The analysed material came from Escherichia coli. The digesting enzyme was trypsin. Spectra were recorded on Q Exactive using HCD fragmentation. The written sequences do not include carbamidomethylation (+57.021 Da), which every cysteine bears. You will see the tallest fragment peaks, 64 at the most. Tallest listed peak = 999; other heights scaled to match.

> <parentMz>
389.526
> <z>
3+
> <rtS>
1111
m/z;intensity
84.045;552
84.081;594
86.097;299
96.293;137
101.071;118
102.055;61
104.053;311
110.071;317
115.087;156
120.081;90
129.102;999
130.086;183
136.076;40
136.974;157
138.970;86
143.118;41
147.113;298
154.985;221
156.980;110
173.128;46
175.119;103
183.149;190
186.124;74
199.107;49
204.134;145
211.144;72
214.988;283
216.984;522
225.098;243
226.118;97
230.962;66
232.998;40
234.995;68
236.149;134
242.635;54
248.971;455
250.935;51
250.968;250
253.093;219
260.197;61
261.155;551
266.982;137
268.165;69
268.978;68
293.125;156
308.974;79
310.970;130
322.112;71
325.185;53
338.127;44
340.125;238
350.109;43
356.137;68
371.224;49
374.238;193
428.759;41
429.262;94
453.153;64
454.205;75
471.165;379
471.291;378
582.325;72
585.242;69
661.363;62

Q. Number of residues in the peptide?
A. 11 residues long.

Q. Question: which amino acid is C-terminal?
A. K, lysine.

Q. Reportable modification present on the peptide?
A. No, none to report.

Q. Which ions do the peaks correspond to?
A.
  84.05 immonium Q-NH3
  84.08 immonium K-NH3
  86.10 immonium L/I
  101.07 immonium Q
  104.05 immonium M
  110.07 immonium H
  129.10 y1-H2O
  130.09 y1-NH3
  147.11 y1
  186.12 y2-H2O
  204.13 y2
  236.15 y5²⁺
  261.16 y3
  268.17 internal PLG
  325.19 internal PLGG
  338.13 b3-H2O
  340.13 b6-NH3²⁺
  356.14 b3
  374.24 y4
  453.15 b4-H2O
  471.17 b4
  471.29 y5
  582.33 y6-NH3

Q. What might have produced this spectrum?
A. MSHDPQPLGGK (99%)

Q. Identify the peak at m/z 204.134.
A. The peak at m/z 204.134 is assigned to y2, which represents the last 2 residues (GK), charge 1+.